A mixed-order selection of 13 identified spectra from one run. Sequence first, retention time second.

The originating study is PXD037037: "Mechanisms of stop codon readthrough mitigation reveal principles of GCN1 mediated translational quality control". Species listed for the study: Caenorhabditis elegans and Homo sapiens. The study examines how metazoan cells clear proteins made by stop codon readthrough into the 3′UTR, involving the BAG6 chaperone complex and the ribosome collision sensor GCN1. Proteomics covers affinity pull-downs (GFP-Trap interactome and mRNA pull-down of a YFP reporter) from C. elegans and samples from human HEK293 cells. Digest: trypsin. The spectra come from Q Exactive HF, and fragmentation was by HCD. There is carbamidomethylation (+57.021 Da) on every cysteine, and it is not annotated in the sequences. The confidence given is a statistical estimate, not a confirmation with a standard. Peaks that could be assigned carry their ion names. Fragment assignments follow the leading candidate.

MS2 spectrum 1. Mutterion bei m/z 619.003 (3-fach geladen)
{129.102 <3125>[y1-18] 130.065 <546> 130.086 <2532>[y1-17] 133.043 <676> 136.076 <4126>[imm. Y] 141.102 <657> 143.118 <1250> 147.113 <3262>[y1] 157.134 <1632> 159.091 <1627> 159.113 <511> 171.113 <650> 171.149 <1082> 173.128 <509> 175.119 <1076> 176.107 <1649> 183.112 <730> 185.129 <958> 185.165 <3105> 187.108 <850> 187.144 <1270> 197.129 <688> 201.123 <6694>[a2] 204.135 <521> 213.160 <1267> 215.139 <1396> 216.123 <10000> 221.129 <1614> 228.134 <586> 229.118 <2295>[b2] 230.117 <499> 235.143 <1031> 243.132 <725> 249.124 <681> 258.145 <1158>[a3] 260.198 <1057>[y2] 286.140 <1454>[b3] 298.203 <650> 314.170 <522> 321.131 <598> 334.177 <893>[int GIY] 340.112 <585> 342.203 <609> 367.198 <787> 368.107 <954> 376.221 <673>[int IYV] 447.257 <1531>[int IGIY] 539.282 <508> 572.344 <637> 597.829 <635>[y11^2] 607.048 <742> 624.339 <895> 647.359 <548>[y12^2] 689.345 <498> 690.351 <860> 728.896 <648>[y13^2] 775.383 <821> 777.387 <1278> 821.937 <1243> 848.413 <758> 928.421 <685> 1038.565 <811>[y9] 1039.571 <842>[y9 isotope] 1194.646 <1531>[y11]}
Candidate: DIGIYVGVTGVRDSYLK [very strong]
Elution time: 132.7 minutes

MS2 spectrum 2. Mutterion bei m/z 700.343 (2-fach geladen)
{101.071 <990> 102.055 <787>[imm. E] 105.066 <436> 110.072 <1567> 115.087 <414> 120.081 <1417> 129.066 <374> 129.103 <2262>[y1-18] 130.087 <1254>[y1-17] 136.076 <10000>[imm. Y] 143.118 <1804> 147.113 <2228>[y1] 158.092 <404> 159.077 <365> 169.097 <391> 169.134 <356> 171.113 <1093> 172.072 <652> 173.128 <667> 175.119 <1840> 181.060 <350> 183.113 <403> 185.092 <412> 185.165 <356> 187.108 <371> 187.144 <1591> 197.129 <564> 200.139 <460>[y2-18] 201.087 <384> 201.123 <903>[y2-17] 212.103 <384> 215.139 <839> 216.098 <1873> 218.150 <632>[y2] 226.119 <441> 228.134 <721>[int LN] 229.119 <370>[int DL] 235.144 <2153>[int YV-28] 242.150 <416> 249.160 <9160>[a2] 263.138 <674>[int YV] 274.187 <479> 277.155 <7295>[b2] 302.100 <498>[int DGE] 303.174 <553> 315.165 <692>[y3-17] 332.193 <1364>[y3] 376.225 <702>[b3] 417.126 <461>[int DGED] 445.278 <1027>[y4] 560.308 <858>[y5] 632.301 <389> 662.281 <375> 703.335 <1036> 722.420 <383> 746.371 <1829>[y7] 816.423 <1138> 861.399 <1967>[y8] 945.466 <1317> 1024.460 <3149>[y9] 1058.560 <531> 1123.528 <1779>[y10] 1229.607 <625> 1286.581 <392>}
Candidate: IYVYDGEDLNAK [very strong]
Elution time: 83.9 minutes

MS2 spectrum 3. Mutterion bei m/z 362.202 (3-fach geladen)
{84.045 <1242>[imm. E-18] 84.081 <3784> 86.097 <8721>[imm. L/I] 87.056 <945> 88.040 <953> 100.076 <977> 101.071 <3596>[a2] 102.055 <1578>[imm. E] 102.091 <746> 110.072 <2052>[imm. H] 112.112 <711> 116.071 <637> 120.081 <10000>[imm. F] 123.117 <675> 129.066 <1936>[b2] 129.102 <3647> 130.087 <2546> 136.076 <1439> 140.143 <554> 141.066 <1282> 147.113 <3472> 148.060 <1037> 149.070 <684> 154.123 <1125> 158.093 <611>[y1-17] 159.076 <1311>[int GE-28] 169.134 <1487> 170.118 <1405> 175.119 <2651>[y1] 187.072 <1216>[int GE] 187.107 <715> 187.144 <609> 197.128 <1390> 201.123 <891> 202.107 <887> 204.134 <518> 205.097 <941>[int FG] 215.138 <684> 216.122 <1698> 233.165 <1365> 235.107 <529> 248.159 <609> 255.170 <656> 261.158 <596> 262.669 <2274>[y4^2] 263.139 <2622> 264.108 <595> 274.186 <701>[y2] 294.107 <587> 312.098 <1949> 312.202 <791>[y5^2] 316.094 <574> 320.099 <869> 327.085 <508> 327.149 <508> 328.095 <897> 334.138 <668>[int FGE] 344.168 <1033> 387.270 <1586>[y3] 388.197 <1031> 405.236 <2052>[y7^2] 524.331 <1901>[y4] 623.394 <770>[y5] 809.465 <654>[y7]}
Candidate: GAFGEVHLVR [very strong]
Elution time: 74.6 minutes

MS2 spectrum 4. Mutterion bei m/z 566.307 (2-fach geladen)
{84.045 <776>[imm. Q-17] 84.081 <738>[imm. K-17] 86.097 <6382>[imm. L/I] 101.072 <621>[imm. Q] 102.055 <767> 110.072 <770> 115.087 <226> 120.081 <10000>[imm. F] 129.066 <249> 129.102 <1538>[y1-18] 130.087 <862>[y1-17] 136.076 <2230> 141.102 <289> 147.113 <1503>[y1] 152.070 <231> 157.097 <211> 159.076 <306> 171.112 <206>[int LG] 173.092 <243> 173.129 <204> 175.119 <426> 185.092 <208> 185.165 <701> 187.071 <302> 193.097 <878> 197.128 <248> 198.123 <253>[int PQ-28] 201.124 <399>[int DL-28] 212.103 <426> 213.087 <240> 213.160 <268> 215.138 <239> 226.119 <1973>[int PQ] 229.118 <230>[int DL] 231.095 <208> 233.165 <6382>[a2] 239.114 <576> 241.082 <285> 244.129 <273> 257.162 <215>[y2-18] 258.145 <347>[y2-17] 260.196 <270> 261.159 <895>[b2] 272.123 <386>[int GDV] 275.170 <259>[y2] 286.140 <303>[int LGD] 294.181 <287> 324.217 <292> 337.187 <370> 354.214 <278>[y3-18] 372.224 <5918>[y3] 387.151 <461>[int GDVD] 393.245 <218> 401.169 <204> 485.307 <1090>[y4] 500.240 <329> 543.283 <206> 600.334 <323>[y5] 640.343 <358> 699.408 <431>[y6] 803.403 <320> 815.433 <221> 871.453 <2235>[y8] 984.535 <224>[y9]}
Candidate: FLGDVDLPQK [very strong]
Elution time: 98.1 minutes

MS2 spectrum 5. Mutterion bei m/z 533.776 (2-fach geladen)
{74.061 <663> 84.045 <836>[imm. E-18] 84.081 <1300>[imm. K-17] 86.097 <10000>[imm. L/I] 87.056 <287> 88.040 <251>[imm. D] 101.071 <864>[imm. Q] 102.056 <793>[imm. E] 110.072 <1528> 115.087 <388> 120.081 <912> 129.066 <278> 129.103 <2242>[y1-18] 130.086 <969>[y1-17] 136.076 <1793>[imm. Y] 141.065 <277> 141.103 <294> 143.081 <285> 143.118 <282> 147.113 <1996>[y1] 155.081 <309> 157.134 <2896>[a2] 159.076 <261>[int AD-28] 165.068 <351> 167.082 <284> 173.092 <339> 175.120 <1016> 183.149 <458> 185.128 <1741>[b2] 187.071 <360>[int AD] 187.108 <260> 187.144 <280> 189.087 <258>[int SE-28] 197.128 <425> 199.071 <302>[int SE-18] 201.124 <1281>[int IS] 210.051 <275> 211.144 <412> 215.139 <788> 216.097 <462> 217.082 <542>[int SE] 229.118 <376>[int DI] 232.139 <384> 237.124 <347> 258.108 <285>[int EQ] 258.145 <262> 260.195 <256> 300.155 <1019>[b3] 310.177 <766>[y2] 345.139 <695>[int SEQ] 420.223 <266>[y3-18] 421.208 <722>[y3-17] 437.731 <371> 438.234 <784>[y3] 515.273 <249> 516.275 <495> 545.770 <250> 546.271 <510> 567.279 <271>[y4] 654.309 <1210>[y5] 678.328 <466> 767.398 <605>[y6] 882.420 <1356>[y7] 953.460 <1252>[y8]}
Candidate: IADISEQYK [very strong]
Elution time: 52.0 minutes

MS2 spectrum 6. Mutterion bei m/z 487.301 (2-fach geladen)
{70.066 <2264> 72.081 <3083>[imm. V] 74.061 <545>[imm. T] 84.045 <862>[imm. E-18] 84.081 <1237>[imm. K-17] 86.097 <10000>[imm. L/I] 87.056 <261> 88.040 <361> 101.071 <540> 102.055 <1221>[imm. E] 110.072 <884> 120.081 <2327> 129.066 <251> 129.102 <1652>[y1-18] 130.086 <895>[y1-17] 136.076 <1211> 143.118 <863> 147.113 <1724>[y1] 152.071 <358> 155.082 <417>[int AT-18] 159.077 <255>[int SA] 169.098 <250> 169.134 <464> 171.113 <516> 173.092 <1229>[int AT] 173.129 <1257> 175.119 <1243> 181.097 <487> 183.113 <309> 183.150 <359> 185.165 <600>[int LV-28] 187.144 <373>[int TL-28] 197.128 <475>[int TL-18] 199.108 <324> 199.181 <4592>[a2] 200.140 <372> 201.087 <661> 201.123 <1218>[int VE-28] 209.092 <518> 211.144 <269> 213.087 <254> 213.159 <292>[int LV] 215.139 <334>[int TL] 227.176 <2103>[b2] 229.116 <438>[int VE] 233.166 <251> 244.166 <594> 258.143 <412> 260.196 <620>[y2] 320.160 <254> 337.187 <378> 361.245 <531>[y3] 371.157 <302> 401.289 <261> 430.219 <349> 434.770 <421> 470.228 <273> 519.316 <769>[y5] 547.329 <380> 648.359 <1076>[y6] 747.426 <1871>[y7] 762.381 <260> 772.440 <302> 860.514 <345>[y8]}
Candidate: LLVESATLK [very strong]
Elution time: 78.2 minutes

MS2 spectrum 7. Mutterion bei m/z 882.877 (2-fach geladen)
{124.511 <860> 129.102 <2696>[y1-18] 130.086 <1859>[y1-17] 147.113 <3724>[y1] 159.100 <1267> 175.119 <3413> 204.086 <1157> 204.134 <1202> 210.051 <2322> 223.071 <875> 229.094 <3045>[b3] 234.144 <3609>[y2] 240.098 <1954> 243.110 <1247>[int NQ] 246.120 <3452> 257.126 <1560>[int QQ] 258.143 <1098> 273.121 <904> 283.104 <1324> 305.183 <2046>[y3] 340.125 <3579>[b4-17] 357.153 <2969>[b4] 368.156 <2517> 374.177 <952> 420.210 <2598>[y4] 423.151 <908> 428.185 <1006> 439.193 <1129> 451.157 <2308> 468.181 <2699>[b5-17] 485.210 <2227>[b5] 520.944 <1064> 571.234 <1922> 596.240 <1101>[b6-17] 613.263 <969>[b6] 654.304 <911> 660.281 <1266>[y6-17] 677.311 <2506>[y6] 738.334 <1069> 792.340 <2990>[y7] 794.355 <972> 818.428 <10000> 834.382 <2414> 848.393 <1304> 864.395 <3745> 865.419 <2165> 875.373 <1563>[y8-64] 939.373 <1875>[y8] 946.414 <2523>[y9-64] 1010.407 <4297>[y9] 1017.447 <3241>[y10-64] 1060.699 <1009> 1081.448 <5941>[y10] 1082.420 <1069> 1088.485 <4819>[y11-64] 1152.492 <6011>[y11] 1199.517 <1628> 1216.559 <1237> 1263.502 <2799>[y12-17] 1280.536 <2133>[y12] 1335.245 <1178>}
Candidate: GGNQQQAAAM[+15.9949]DQEDASK [very strong]
Elution time: 15.8 minutes

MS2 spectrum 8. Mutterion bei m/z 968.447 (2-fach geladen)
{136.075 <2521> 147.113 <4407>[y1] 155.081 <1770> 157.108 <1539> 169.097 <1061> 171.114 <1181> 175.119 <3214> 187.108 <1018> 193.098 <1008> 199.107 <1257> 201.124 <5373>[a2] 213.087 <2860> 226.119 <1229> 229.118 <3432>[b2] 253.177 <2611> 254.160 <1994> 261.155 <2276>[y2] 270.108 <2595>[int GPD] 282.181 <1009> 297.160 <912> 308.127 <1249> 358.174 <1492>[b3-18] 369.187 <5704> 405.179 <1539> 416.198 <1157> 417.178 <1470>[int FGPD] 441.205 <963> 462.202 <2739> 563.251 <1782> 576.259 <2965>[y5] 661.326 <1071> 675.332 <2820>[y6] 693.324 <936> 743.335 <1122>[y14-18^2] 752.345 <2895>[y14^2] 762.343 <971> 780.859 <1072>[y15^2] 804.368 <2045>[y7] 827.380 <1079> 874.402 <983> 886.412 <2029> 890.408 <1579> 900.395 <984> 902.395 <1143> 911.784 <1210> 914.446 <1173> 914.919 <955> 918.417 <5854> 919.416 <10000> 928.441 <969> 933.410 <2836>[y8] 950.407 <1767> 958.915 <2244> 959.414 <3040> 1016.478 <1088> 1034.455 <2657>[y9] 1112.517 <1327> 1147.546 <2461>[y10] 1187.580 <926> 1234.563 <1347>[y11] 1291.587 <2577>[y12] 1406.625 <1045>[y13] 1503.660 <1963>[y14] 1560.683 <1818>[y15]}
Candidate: EVFGPDGSLTEEVGEENK [very strong]
Elution time: 103.8 minutes

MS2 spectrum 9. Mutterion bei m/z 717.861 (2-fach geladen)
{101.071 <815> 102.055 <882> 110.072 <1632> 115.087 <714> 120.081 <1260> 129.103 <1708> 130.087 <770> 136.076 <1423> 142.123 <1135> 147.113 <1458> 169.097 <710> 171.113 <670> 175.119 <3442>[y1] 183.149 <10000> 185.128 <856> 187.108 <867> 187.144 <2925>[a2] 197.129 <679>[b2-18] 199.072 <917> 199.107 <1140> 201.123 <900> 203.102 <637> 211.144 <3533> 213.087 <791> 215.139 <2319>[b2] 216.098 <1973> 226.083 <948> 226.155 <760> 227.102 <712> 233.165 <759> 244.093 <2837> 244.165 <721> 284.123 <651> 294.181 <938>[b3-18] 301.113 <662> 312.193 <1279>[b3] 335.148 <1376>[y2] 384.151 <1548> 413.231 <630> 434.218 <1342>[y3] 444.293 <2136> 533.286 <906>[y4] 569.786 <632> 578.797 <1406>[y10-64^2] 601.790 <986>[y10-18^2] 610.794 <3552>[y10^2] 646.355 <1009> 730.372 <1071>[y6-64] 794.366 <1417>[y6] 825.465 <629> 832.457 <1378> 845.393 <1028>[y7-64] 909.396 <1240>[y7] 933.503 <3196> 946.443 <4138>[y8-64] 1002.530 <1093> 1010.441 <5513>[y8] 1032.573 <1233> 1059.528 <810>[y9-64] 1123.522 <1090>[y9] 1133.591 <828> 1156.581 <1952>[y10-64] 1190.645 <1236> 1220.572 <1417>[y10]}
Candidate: ITPITDNM[+15.9949]VVCR [very strong]
Elution time: 75.1 minutes

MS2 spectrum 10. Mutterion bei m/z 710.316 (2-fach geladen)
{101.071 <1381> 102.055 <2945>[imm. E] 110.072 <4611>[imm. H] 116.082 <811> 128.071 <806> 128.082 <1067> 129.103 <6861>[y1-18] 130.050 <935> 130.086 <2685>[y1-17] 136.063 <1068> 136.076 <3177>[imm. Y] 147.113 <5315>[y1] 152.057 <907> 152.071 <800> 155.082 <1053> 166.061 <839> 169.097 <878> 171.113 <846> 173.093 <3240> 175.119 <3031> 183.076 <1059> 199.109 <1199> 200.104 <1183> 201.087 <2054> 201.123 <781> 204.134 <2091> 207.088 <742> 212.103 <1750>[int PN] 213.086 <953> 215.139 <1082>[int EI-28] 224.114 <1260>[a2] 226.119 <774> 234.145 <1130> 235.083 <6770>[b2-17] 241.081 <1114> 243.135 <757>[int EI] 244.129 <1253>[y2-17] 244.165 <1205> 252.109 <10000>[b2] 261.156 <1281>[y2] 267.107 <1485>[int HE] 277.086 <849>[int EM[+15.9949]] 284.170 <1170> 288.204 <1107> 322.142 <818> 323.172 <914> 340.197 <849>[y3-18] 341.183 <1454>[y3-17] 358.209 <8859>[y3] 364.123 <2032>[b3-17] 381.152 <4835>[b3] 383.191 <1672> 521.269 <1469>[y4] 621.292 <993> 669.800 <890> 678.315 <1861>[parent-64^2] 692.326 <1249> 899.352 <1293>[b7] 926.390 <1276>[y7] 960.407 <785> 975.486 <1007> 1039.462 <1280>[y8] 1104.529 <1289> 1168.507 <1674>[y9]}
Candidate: NHEIEEM[+15.9949]YPNK [very strong]
Elution time: 29.3 minutes

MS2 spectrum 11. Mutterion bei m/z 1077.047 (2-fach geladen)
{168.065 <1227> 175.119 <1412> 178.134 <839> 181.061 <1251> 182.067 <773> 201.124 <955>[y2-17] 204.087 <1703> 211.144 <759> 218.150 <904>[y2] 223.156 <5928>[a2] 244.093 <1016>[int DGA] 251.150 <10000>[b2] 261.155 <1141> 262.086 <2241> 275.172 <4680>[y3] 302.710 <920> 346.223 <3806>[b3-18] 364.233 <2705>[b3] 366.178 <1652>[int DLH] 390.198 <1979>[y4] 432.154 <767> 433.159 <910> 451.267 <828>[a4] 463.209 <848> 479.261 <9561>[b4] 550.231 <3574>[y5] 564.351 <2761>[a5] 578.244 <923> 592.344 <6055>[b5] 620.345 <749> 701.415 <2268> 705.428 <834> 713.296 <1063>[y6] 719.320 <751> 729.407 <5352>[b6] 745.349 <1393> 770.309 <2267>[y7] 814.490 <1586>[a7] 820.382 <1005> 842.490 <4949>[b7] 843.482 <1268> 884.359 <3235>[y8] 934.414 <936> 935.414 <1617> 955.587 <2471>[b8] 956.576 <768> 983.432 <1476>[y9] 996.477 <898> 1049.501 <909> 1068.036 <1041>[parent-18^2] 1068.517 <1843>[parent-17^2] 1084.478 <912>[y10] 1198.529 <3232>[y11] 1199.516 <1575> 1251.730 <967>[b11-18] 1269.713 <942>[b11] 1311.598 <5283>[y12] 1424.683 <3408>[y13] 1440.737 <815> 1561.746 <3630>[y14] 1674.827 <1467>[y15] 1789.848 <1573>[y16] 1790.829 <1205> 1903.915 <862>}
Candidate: HLIDLHIINTVNGYCDGAK [very strong]
Elution time: 122.1 minutes

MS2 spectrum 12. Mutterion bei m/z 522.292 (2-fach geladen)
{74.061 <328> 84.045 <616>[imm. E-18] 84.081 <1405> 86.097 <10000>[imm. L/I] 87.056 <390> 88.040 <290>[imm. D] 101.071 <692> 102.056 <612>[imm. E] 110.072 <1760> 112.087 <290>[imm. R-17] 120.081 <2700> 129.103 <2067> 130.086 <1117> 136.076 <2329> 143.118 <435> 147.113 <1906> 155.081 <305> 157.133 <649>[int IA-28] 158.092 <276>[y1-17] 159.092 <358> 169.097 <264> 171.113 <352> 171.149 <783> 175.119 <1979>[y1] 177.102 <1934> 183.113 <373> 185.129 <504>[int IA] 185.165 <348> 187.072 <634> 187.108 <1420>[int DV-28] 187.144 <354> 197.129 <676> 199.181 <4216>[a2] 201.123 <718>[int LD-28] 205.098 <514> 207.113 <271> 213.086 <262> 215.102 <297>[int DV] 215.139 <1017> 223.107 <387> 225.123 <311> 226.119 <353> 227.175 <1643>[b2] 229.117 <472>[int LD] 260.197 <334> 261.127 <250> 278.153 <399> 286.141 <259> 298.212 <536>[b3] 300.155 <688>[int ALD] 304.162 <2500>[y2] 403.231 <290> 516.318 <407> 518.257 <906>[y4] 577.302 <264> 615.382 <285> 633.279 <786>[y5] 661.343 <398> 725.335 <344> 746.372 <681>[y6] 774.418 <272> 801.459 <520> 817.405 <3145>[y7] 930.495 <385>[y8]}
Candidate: IIALDVDER [very strong]
Elution time: 87.2 minutes

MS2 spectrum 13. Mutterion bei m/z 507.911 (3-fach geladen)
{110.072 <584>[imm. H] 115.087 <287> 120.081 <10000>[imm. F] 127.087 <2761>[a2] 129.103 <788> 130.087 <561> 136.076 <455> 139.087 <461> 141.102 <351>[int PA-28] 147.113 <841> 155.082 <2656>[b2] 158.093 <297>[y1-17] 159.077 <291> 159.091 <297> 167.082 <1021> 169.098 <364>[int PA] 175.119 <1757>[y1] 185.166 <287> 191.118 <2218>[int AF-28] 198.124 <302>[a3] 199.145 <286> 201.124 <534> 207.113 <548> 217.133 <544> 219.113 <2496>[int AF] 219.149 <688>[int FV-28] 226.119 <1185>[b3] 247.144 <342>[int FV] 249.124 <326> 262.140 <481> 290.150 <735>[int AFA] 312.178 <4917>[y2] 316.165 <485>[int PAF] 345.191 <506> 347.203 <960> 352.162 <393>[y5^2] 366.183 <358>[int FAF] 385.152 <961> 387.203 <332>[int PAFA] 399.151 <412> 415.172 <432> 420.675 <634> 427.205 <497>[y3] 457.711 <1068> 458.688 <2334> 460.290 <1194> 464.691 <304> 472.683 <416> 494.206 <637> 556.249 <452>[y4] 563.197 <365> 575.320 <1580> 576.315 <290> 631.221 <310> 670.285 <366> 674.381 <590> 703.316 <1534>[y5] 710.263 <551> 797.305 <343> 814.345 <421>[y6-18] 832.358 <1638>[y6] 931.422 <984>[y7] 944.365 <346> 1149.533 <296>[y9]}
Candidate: GPAFAFVEFEDHR [very strong]
Elution time: 122.9 minutes